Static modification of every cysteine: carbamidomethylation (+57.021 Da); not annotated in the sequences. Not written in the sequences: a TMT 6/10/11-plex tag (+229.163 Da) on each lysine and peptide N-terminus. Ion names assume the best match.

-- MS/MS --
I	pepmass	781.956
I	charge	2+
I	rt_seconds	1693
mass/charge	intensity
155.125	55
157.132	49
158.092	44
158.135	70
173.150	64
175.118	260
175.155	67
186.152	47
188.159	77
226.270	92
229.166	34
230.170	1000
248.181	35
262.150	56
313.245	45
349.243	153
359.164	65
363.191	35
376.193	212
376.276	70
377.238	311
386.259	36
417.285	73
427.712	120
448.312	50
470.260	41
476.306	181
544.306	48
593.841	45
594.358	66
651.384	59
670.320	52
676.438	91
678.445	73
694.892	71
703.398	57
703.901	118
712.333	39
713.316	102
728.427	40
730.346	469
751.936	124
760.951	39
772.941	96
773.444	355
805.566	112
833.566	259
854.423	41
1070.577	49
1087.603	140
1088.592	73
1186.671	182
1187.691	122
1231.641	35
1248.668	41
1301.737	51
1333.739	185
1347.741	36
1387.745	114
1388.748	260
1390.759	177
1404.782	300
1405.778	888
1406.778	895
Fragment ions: {"y1": 175.118, "y2": 262.150, "y3": 376.193, "y7": 730.346, "y8": 1087.603, "y8^2+": 544.306, "y9": 1186.671, "y9^2+": 593.841, "b1": 377.238, "b2": 476.306, "b3": 833.566, "b7^2+": 594.358, "b8^2+": 651.384, "b9^2+": 694.892, "y1-NH3": 158.092, "y3-NH3": 359.164, "y7-H2O": 712.333, "y7-NH3": 713.316, "y8-NH3": 1070.577, "a1": 349.243, "a2": 448.312, "a3": 805.566, "precursor-H2O^2+": 772.941, "precursor-NH3^2+": 773.444, "intact tag": 230.170}
Possible sequences:
  FVKPGAENSR: 0.99
Theoretical neutral mass: 1561.8982 Da; Observed mass: 1561.897 Da; Residues the ladder does not order: P4-E7

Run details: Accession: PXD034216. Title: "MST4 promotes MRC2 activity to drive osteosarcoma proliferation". Organism of origin: Homo sapiens. Recorded for this sample: strain: SaOS-2; material: osteosarcoma cells; tmt mix: MST4 overexpression and empty vector control, three replicates each. Cleaved with trypsin. Measured on Orbitrap Fusion (HCD).